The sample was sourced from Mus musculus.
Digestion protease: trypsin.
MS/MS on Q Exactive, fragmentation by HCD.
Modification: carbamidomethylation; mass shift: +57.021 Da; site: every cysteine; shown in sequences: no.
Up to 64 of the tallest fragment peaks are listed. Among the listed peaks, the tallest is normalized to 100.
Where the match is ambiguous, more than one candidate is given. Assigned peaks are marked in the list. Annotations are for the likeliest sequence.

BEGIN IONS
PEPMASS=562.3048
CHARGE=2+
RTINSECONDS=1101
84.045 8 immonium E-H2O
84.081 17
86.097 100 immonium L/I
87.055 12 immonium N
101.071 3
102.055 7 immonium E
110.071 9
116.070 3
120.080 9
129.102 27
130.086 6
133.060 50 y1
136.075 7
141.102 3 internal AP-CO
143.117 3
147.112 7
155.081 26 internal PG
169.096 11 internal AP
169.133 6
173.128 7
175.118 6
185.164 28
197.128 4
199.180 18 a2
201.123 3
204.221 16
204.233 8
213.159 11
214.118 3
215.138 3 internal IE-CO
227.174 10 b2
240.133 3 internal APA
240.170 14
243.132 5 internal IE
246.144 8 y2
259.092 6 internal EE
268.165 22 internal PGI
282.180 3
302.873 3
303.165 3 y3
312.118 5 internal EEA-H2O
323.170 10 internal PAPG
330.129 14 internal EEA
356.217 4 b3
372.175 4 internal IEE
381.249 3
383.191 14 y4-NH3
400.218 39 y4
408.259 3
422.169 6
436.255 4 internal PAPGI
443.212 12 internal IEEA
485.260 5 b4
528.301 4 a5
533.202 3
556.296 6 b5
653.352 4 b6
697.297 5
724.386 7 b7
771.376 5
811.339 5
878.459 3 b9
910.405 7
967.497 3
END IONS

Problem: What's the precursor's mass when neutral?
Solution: The value is 1122.595 Da, the product of (m/z − 1.00728) and 2.

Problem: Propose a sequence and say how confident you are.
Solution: {"IIEEAPAPGIN": "very high"}

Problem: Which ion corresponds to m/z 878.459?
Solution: You are looking at b9 at m/z 878.459, which corresponds to the first 9 residues (IIEEAPAPG), charge 1+.

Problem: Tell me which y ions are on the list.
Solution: y1, y2, y3 and y4.

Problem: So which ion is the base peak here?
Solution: The ion observed at m/z 86.097 is immonium L/I. It represents the immonium ion of leucine or isoleucine.

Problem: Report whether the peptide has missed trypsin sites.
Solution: No.